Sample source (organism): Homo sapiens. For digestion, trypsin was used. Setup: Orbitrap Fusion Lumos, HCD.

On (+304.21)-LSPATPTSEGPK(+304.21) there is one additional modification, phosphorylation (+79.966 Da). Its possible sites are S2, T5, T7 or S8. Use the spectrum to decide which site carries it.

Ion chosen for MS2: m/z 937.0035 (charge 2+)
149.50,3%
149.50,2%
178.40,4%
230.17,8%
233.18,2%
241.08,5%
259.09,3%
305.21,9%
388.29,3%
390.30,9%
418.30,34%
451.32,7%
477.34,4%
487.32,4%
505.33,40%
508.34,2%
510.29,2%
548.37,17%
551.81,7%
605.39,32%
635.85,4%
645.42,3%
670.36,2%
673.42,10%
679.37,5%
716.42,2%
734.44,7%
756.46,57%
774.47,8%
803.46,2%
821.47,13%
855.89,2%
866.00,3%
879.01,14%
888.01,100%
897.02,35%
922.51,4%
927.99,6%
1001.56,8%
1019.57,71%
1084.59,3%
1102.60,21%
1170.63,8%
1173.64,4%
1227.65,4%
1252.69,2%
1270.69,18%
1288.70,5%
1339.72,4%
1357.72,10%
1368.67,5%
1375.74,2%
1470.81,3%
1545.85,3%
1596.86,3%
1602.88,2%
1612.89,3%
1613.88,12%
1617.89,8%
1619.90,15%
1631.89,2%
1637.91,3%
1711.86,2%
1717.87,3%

Ion evidence (y7²⁺ at 510.29, y6 at 922.51 and y7 at 1019.57) fits T5, not T7. Compatible with b2 at 505.33, b4 at 673.42 and y10 at 1368.67: T5. Not compatible: S2. There is a fit between y5 at 821.47, y6 at 922.51 and y7 at 1019.57 and T5, and none between y5 at 821.47, y6 at 922.51 and y7 at 1019.57 and S8. The peptide is (+304.21)-LSPAT(+79.97)PTSEGPK(+304.21); the site is T5.

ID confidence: 99%
Assigned peaks: 451.32 [y1], 548.37 [y2], 605.39 [y3], 734.44 [y4], 821.47 [y5], 922.51 [y6], 1019.57 [y7], 510.29 [y7²⁺], 1368.67 [y10], 418.30 [b1], 505.33 [b2], 673.42 [b4], 716.42 [y4-H2O], 803.46 [y5-H2O], 1001.56 [y7-H2O], 1102.60 [y8-H3PO4], 551.81 [y8-H3PO4²⁺], 1173.64 [y9-H3PO4], 1270.69 [y10-H3PO4], 635.85 [y10-H3PO4²⁺], 1357.72 [y11-H3PO4], 679.37 [y11-H3PO4²⁺], 487.32 [b2-H2O], 756.46 [b5-H3PO4], 1170.63 [b9-H3PO4], 1227.65 [b10-H3PO4], 390.30 [a1], 477.34 [a2], 645.42 [a4], 888.01 [parent-H3PO4²⁺], 927.99 [parent-H2O²⁺], 305.21 [cleaved tag]